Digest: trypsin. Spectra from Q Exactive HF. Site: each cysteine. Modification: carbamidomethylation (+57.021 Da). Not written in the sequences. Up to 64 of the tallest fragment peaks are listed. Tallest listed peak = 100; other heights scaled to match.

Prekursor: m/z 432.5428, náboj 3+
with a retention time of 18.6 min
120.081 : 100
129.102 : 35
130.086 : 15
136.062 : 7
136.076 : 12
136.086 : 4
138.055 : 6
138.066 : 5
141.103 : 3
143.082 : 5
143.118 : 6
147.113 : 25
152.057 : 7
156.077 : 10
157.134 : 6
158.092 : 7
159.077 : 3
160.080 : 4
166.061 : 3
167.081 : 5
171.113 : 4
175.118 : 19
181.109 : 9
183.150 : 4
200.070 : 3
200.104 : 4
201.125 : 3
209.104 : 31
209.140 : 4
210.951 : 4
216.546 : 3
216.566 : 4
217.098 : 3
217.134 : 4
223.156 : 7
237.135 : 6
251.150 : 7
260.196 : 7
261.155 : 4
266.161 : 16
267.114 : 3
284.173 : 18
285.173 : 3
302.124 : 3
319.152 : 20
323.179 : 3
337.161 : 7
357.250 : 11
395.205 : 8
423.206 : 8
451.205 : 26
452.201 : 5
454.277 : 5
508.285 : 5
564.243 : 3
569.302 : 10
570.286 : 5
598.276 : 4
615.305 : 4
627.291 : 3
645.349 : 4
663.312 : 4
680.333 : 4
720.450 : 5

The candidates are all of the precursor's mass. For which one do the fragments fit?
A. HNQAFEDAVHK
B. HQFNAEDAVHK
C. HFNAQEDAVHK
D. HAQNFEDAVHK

D, i.e. HAQNFEDAVHK. Tally of matched b and y ions: 7 for A, 5 for B, 5 for C and 9 for D.

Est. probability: 99%
Identified fragments:
m/z 120.08: Imm-F
m/z 129.10: y1-H2O+
m/z 130.09: y1-NH3+
m/z 143.12: internal AV-CO
m/z 147.11: y1+
m/z 160.08: b3-H2O++
m/z 171.11: internal AV
m/z 181.11: a2+
m/z 200.10: internal AQ
m/z 209.10: b2+
m/z 209.14: internal VH-CO
m/z 217.10: b4-H2O++
m/z 237.14: internal VH
m/z 266.16: y2-H2O+
m/z 284.17: y2+
m/z 319.15: b3-H2O+
m/z 337.16: b3+
m/z 423.21: y7++
m/z 451.21: b4+
m/z 454.28: y4+
m/z 569.30: y5+
m/z 598.28: b5+
m/z 680.33: y6-H2O+